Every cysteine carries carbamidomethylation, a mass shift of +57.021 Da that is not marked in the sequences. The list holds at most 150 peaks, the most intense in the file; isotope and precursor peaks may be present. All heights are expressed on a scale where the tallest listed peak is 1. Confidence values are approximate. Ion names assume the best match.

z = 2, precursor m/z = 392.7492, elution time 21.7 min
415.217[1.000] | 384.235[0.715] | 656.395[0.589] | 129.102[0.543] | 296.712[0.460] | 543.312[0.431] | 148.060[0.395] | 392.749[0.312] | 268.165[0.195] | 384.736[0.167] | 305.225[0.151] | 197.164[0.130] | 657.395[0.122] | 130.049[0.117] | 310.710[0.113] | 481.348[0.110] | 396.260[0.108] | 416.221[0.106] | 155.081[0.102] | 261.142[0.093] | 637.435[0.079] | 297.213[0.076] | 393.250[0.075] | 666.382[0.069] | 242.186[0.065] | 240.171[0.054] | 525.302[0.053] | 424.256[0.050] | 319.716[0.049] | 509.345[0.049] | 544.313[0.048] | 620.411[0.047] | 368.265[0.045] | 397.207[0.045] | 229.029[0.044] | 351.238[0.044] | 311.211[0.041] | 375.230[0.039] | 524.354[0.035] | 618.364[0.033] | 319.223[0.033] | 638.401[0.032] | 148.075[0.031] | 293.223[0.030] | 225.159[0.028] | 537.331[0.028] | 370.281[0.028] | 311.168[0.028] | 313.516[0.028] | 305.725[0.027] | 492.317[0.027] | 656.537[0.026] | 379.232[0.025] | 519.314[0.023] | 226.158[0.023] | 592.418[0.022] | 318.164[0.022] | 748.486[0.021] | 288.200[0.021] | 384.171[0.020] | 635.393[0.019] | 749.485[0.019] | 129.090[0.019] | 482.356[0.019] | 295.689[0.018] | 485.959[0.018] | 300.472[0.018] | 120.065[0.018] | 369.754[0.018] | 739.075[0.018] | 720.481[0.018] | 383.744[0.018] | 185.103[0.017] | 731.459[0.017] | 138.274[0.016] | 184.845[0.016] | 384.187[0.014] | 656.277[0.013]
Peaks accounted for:
ion	m/z
y1-H2O+	130.05
y1+	148.06
PG internal	155.08
b2-NH3+	225.16
b2+	242.19
y2+	261.14
PGL internal	268.17
b6-NH3++	310.71
b6-NH3++ 13C	311.21
y3+	318.16
b6++	319.22
b3+	370.28
parent-H2O++	383.74
parent-NH3++	384.24
parent-NH3++ 13C	384.74
parent++	392.75
parent++ 13C	393.25
LKPG internal	396.26
y4-H2O+	397.21
y4+	415.22
y4+ 13C	416.22
b5+	524.35
y5-H2O+	525.30
y5+	543.31
y5+ 13C	544.31
b6-NH3+	620.41
b6+	637.44
y6+	656.40
y6+ 13C	657.40
Sequence: KLKPGLE
Certainty: 99%
Chemical formula: C36H65N9O10
Error: -2.0 ppm
Share of listed intensity explained: 66%
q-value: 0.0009
Protein match: 2',3'-cyclic-nucleotide 3'-phosphodiesterase (CNP, P09543)
Residues: 176-182
Protein's organism: Homo sapiens
Residues the ladder does not order: none

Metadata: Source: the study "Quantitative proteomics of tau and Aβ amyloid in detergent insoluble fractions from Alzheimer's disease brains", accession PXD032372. Origin (species): Homo sapiens. 1% sarkosyl extraction of frontal cortex, 100,000g pellet, trypsin or Lys-N digestion, stable isotope labelled standards, label-free LC-MS/MS on Orbitrap. The sample: material: frontal cortex; clinical group: Alzheimer's disease. The digestion used Lys-N. Instrument: Orbitrap Eclipse (fragmentation by HCD).